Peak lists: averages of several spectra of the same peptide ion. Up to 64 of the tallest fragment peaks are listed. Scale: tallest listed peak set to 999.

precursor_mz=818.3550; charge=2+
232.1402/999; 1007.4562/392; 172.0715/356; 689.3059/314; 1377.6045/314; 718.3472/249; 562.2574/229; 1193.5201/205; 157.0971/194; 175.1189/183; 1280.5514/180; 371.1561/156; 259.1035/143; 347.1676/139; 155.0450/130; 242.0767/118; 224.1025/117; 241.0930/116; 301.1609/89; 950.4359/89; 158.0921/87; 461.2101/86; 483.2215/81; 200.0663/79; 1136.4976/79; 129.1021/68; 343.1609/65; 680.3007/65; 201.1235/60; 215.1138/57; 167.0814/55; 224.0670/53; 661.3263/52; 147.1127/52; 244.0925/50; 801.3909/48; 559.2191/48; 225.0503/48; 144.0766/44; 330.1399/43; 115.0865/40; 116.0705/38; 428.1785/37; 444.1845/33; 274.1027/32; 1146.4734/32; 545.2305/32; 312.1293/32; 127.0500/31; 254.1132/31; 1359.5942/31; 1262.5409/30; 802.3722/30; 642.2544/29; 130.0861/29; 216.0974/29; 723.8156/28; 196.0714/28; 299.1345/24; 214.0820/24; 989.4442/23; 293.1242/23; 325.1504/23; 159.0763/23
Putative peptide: NGSPSGEGMTGVTNN(deam)GR, 0.99
PTMs: deamidation on N15
Elemental formula: C62H102N22O28S
Monoisotopic mass: 1634.6955 Da
Matched intensity: 85%
Cleavages seen: 14 of 16
Order not shown by the fragments: N1-G2, M9-T10
Peak annotations: 232.14 = y2, 1007.46 = y10, 172.07 = b2, 689.31 = y14++, 1377.60 = y14, 718.35 = y7, 562.26 = y5, 1193.52 = y12, 157.10 = GV internal, 175.12 = y1, 1280.55 = y13, 371.16 = PSGE internal, 259.10 = b3, 347.17 = y3, 155.05 = b2-NH3, 242.08 = b3-NH3, 241.09 = b3-H2O, 950.44 = y9, 158.09 = y1-NH3, 461.21 = y4, 1136.50 = y11, 129.10 = GV-CO internal, 680.30 = y14-H2O++, 201.12 = VT internal, 215.11 = y2-NH3, 661.33 = y6, 244.09 = GEG internal, 801.39 = y8-H2O, 559.22 = PSGEGM internal, 144.08 = a2, 330.14 = y3-NH3, 428.18 = PSGEG internal, 444.18 = y4-NH3, 274.10 = SGE internal, 545.23 = y5-NH3, 1359.59 = y14-H2O, 1262.54 = y13-H2O, 802.37 = y8-NH3, 216.10 = TN internal, 723.82 = y15-H2O++, 989.44 = y10-H2O, 159.08 = TG internal

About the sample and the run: The sample material stems from Escherichia coli. Fragmentation = HCD.